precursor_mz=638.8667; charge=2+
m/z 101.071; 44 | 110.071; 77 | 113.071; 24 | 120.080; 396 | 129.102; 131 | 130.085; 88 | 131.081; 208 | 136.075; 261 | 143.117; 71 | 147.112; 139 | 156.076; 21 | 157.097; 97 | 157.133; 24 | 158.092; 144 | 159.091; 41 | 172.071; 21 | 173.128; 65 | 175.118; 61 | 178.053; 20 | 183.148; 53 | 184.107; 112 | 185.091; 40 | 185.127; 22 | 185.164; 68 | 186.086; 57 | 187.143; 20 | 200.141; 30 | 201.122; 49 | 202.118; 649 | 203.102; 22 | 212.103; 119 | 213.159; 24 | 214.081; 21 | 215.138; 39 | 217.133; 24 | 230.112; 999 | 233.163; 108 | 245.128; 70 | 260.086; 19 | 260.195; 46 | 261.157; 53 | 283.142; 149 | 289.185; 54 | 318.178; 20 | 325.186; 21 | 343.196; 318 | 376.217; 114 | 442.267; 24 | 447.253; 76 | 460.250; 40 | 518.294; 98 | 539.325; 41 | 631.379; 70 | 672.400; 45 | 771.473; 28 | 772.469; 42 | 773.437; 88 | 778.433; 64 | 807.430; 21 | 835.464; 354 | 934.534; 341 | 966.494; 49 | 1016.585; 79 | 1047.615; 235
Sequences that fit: {"[+57.0215]-TAIVGFIAASAAK": "50%"}
Observed mass: 1275.719 Da
Ions assigned: 230.112 = b2; 202.118 = a2; 120.080 = F immonium; 835.464 = y9; 934.534 = y10; 343.196 = b3; 1047.615 = y11; 131.081 = a1; 147.112 = y1; 129.102 = y1-H2O; 212.103 = b2-H2O; 376.217 = y4; 233.163 = internal FI-CO; 518.294 = y6; 157.097 = internal VG; 130.085 = y1-NH3; 447.253 = y5; 631.379 = y7; 185.164 = internal IV-CO; 778.433 = y8; 289.185 = y3; 261.157 = internal FI; 201.122 = y2-NH3; 200.141 = y2-H2O; 442.267 = b4; 213.159 = internal IV; 157.133 = internal AI-CO; 185.127 = internal AI; 325.186 = b3-H2O; 318.178 = internal GFI

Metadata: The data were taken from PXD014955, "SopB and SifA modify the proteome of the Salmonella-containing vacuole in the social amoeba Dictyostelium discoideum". Species in the dataset: Dictyostelium discoideum and Salmonella enterica subsp. enterica serovar Typhimurium str. 14028S. Recorded for this sample: fraction: gel slice 6. The digest was prepared with trypsin. Instrument: Q Exactive, HCD.